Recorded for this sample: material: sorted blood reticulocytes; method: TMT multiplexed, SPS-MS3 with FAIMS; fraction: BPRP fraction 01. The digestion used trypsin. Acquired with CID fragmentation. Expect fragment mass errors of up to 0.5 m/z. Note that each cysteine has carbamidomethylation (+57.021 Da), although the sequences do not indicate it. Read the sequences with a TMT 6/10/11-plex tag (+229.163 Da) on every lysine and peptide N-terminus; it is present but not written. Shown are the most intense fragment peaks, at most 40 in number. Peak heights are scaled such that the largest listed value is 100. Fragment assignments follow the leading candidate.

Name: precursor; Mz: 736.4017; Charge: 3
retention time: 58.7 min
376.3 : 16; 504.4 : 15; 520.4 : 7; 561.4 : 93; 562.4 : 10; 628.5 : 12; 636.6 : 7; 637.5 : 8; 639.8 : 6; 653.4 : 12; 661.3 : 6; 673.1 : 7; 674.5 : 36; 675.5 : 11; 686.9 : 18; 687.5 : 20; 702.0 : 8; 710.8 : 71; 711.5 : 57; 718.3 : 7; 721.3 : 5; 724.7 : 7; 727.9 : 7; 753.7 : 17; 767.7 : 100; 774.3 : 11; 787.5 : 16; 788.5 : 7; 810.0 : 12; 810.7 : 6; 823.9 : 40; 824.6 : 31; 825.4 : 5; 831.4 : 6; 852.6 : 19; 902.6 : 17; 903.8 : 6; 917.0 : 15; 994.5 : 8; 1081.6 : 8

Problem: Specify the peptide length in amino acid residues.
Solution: Its length is 16 residues.

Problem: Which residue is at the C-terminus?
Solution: K (lysine).

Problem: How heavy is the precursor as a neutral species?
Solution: Neutral mass = 3 × (m/z − 1.00728) = 2206.183 Da.

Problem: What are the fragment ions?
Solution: [(376.3, "y1"), (504.4, "y2"), (561.4, "y3"), (674.5, "y4"), (787.5, "y5"), (902.6, "y6"), (661.3, "b4"), (831.4, "b6"), (994.5, "b7"), (1081.6, "b8"), (653.4, "b10^2"), (710.8, "b11^2"), (767.7, "b12^2"), (823.9, "b13^2"), (852.6, "b14^2"), (702.0, "b11-H2O^2"), (774.3, "b5 or y12^2"), (562.4, "y3 M+1"), (675.5, "y4 M+1"), (788.5, "y5 M+1")]

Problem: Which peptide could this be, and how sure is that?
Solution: ACSLLGYSSHDLIGQK
Reliability: 0.99

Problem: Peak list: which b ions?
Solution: b4, b6, b7, b8, b10, b11, b12, b13 and b14.